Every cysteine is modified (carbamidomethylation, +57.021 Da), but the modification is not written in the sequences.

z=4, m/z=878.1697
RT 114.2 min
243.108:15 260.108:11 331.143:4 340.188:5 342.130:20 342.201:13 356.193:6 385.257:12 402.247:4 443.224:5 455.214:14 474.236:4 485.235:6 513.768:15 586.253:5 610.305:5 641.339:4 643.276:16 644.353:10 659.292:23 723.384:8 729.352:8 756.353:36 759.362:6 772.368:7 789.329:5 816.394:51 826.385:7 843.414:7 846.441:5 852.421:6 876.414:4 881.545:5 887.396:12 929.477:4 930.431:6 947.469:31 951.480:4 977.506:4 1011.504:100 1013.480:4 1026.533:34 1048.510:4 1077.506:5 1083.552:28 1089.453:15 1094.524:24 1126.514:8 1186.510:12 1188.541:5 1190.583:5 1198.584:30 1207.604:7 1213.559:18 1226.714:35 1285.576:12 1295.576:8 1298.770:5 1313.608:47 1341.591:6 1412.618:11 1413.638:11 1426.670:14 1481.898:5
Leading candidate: DPEIMGIMSDPVMQAILQQAQSDPAALSEHMR
Confidence: almost certain, 99%
Could also be: none
Chemical formula: C147H241N41O50S4
Precursor mass error: +1.1 ppm
Bond coverage: 16 of 31
Protein: STI1 domain-containing protein (SMACR_01394, A0A8S8ZUE7)
Protein positions: 524-555
Organism: Sordaria macrospora
Precursor neutral mass: 3508.650 Da
Residues whose order the peaks leave open: D1-E3, S9-D10, M13-Q21, P24-A25, S28-E29, H30-R32
Peak identities:
243.108:15(unknown) 260.108:11(unknown) 331.143:4(int(MQA)) 340.188:5(int(PEI)) 342.130:20(b3) 342.201:13(unknown) 356.193:6(unknown) 385.257:12(unknown) 402.247:4(unknown) 443.224:5(y3) 455.214:14(b4) 474.236:4(unknown) 485.235:6(unknown) 513.768:15(unknown) 586.253:5(b5) 610.305:5(unknown) 641.339:4(unknown) 643.276:16(b6) 644.353:10(unknown) 659.292:23(y5) 723.384:8(unknown) 729.352:8(unknown) 756.353:36(b7) 759.362:6(unknown) 772.368:7(y6) 789.329:5(unknown) 816.394:51(unknown) 826.385:7(y7-NH3) 843.414:7(y7) 846.441:5(unknown) 852.421:6(unknown) 876.414:4(unknown) 881.545:5(unknown) 887.396:12(b8) 929.477:4(unknown) 930.431:6(unknown) 947.469:31(unknown) 951.480:4(unknown) 977.506:4(unknown) 1011.504:100(y9) 1013.480:4(unknown) 1026.533:34(unknown) 1048.510:4(unknown) 1077.506:5(unknown) 1083.552:28(unknown) 1089.453:15(b10) 1094.524:24(unknown) 1126.514:8(y10) 1186.510:12(b11) 1188.541:5(unknown) 1190.583:5(unknown) 1198.584:30(unknown) 1207.604:7(unknown) 1213.559:18(y11) 1226.714:35(unknown) 1285.576:12(b12) 1295.576:8(unknown) 1298.770:5(unknown) 1313.608:47(unknown) 1341.591:6(unknown) 1412.618:11(unknown) 1413.638:11(unknown) 1426.670:14(unknown) 1481.898:5(unknown)

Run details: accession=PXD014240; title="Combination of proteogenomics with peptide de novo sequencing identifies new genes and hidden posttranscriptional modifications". Organism of origin: Sordaria macrospora. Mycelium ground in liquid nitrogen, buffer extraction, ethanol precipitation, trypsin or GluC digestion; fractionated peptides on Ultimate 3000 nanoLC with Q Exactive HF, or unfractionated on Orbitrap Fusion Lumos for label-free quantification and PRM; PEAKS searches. Sample details: strain: R19027 (wild type); genotype: wild type; genome: PRJNA391581; material: mycelium; time: 7 days; medium: BMM liquid medium; method: trypsin digestion, pH 8. The enzyme used for digestion was trypsin.